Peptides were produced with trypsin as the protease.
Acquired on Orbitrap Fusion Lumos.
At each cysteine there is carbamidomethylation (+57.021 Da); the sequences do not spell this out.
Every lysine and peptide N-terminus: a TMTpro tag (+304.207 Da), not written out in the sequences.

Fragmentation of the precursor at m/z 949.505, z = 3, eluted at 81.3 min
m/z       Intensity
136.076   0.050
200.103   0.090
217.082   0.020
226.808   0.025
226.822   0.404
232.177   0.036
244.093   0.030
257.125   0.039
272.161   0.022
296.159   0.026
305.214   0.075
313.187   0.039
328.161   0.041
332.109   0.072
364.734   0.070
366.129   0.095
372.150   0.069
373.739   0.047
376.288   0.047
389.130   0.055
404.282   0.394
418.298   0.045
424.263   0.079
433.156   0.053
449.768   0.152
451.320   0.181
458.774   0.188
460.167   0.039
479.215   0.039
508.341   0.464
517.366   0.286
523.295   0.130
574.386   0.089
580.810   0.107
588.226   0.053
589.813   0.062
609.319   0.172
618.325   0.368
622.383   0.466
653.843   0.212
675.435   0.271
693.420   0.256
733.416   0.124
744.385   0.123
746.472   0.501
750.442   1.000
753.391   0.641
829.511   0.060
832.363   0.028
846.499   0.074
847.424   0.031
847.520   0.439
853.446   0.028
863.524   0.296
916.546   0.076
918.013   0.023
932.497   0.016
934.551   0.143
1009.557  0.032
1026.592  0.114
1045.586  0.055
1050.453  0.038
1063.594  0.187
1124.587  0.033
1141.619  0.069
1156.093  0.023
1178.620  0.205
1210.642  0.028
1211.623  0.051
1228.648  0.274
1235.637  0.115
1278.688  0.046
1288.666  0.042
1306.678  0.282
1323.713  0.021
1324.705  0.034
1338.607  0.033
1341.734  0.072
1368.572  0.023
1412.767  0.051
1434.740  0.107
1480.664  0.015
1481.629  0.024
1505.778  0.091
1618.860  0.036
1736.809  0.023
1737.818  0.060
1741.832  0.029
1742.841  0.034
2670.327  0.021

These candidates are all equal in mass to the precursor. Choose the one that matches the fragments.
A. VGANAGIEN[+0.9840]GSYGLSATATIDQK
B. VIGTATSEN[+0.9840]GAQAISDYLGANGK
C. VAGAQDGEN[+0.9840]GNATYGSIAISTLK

The answer is VIGTATSEN[+0.9840]GAQAISDYLGANGK, option B. Count the b and y ions that match: 2 for A, 25 for B and 2 for C.

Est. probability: 0.99
Fragment annotation: 136.076 (Imm-Y); 200.103 (internal AQ); 217.082 (internal SE); 244.093 (internal N[+0.9840]GA); 257.125 (internal GAQ); 272.161 (internal IGT); 305.214 (intact tag); 313.187 (internal QAI); 328.161 (internal GAQA); 332.109 (internal SEN[+0.9840]); 366.129 (internal SDY); 372.150 (internal N[+0.9840]GAQ); 376.288 (a1); 389.130 (internal SEN[+0.9840]G); 404.282 (b1); 433.156 (internal TSEN[+0.9840]); 451.320 (y1); 479.215 (internal ISDY); 508.341 (y2); 517.366 (b2); 574.386 (b3); 622.383 (y3); 675.435 (b4); 693.420 (y4); 733.416 (y5-NH3); 746.472 (b5); 750.442 (y5); 829.511 (b6-H2O); 846.499 (y6-NH3); 847.520 (b6); 863.524 (y6); 916.546 (b7-H2O); 934.551 (b7); 1009.557 (y7-NH3); 1026.592 (y7); 1045.586 (b8-H2O); 1063.594 (b8); 1124.587 (y8-NH3); 1141.619 (y8); 1178.620 (b9); 1210.642 (y9-H2O); 1211.623 (y9-NH3); 1228.648 (y9); 1235.637 (b10); 1278.688 (a11); 1288.666 (b11-H2O); 1306.678 (b11); 1323.713 (y10-H2O); 1324.705 (y10-NH3); 1341.734 (y10); 1412.767 (y11); 1434.740 (b12); 1505.778 (b13); 1618.860 (b14)